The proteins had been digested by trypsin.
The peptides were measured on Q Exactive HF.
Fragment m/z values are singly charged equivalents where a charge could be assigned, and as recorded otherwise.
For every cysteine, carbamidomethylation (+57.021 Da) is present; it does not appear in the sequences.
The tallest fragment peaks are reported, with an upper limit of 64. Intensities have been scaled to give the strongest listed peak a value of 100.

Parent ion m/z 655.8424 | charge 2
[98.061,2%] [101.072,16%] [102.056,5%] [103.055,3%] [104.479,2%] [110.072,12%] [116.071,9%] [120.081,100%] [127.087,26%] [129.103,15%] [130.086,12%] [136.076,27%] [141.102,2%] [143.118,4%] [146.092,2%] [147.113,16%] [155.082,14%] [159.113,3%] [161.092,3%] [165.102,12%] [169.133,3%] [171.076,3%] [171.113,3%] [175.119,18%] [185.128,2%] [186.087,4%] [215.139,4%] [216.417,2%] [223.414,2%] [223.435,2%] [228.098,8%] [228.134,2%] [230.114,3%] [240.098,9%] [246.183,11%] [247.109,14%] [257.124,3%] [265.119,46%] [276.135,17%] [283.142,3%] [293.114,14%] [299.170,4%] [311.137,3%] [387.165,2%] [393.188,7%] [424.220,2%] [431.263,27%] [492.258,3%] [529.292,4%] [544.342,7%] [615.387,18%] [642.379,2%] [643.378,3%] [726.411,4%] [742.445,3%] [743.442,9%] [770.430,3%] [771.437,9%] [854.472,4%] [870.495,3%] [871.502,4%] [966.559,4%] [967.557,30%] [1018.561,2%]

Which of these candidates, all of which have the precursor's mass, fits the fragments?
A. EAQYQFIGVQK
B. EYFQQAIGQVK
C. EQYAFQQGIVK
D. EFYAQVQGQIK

Final answer: B, EYFQQAIGQVK.

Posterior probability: 99%
Fragment assignments:
m/z 101.072: imm. Q
m/z 102.056: a1
m/z 120.081: imm. F
m/z 129.103: y1-H2O
m/z 130.086: y1-NH3
m/z 136.076: imm. Y
m/z 143.118: IG-CO internal
m/z 147.113: y1
m/z 171.113: IG internal
m/z 185.128: AI internal
m/z 186.087: GQ internal
m/z 228.134: QV internal
m/z 246.183: y2
m/z 257.124: QQ internal
m/z 265.119: a2
m/z 276.135: FQ internal
m/z 293.114: b2
m/z 299.170: IGQ internal
m/z 431.263: y4
m/z 544.342: y5
m/z 615.387: y6
m/z 726.411: y7-NH3
m/z 743.442: y7
m/z 854.472: y8-NH3
m/z 871.502: y8
m/z 1018.561: y9